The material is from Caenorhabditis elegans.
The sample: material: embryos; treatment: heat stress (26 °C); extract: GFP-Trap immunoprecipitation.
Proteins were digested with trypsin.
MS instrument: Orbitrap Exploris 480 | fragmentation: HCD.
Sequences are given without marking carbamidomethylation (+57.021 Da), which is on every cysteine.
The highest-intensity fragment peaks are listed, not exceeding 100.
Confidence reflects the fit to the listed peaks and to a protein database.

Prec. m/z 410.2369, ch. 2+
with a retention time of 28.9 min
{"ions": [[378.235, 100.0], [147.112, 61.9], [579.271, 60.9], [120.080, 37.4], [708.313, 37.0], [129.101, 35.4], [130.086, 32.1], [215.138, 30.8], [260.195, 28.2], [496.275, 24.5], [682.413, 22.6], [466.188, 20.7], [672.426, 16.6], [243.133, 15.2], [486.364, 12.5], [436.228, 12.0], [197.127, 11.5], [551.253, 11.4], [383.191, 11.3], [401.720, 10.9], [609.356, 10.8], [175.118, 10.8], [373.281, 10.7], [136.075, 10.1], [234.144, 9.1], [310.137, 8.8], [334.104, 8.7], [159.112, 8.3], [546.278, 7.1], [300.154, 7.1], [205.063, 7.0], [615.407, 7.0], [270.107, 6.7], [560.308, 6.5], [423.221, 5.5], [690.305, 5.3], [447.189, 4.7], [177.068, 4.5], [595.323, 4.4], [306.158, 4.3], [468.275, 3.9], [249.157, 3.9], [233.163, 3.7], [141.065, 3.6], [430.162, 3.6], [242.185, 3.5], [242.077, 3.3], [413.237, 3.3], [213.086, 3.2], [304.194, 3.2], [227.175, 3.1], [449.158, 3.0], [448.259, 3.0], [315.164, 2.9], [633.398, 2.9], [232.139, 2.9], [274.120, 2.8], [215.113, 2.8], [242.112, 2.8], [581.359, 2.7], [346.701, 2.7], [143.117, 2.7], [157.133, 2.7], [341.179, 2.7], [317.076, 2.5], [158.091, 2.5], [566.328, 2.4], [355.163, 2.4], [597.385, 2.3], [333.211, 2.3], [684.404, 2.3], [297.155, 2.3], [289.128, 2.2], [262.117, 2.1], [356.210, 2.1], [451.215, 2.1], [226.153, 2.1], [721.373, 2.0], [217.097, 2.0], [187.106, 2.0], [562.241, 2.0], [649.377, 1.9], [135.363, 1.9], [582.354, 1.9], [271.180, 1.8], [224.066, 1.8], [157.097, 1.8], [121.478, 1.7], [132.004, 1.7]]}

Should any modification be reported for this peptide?
Reportable modification: yes; oxidation on M1.

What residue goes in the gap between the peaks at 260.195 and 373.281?
Peak-to-peak difference 113.086; matches leucine or isoleucine (L/I), residue mass 113.084.

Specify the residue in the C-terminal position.
Lysine [K].

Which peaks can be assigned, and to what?
y1-H2O = 129.101, y1-NH3 = 130.086, b2-CH4SO = 141.065, y1 = 147.112, a2 = 177.068, b2 = 205.063, y2-H2O = 242.185, y2 = 260.195, b3-CH4SO = 270.107, int GEL = 300.154, b3 = 334.104, y3 = 373.281, parent-CH4SO++ = 378.235, b4-CH4SO = 383.191, parent-NH3++ = 401.720, int GELL = 413.237, b4 = 447.189, y4 = 486.364, b5-CH4SO = 496.275, b6-CH4SO = 609.356, y5 = 615.407, y6 = 672.426

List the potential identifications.
M(+15.99)GELLLK [high]